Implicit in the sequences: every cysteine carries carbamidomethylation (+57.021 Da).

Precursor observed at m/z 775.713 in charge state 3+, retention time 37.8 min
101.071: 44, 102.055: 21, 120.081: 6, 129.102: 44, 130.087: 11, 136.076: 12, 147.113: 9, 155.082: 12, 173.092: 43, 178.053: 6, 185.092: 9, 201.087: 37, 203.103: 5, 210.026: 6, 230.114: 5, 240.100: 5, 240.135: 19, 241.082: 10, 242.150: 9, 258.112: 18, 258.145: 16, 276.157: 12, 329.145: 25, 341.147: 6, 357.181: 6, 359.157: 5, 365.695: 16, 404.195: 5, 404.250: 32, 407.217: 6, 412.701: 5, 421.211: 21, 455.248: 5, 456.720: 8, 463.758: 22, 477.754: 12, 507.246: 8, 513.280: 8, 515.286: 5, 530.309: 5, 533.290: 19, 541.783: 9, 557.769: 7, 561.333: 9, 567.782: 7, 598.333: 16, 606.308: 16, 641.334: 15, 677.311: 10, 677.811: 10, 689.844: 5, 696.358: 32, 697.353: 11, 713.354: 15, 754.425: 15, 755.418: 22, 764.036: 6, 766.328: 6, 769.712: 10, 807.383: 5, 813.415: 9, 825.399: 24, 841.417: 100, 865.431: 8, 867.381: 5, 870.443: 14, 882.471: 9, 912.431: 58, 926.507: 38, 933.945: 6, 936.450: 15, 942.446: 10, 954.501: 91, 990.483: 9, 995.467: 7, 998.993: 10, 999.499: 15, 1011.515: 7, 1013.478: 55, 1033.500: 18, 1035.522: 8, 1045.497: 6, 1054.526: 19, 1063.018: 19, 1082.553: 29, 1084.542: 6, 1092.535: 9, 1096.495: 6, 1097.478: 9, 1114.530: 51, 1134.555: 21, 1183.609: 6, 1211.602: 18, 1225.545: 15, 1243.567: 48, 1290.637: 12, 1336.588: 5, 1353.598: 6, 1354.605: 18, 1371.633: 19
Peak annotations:
- y1+ +K, 147.113
- y2+ +E, 276.157
- y3+ +K, 404.250
- y4+ +E, 533.290
- y5+ +Y, 696.358
- y6+ +E, 825.399
- y7+ +S, 912.431
- y7++, 456.720
- y8+ +T, 1013.478
- y8++, 507.246
- y9+ +T, 1114.530
- y9++, 557.769
- y10+ +E, 1243.567
- y11+ +Q, 1371.633
- y15++, 942.446
- y16++ +I, 998.993
- y17++ +Q, 1063.018
- b2+ +AE, 201.087
- b3+ +Q, 329.145
- b5+ +IR, 598.333
- b6+ +D, 713.354
- b6++, 357.181
- b7+ +Q, 841.417
- b7++, 421.211
- b8+ +I, 954.501
- b8++, 477.754
- b9+ +Q, 1082.553
- b9++, 541.783
- b10+ +E, 1211.602
- b10++, 606.308
- y1-H2O+, 129.102
- y1-NH3+, 130.087
- y2-H2O+, 258.145
- y4-H2O+, 515.286
- y6-H2O+, 807.383
- y6-H2O++, 404.195
- y8-H2O+, 995.467
- y10-H2O+, 1225.545
- y11-NH3+, 1354.605
- y11-H2O++, 677.311
- y11-NH3++, 677.811
- y15-NH3++, 933.945
- y16-NH3++, 990.483
- b7-NH3++, 412.701
- a2+, 173.092
- a8+, 926.507
- a10+, 1183.609
- precursor-H2O+++, 769.712
- int(TT-H2O), 185.092
- int(TT), 203.103
- int(QI), 242.150
- int(QET-H2O), 341.147
- int(QET), 359.157
- int(QIRD), 513.280
- imm(Q), 101.071
- imm(E), 102.055
- imm(Y), 136.076
- y16++ M+1, 999.499
Rank 1: AEQIRDQIQETTSEYEKEK (confidence 99%)
Formula: C97H157N27O39
Monoisotopic mass: 2324.1132 Da
Share of listed intensity explained: 74%
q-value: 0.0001
Neutral mass: 2324.117 Da
Order not fixed by the main ion series: A1-E2
Apparently also in the isolation window: KYSQGNVSAVGVTYDGHTALTR (3+, m/z 775.39): y5+ 561.333, y7+ 755.418, y8+ 870.443, y9+ 1033.500, y10+ 1134.555, y12+ 1290.637

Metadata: Protease for the digest: trypsin. Which instrument and fragmentation? Q Exactive and HCD.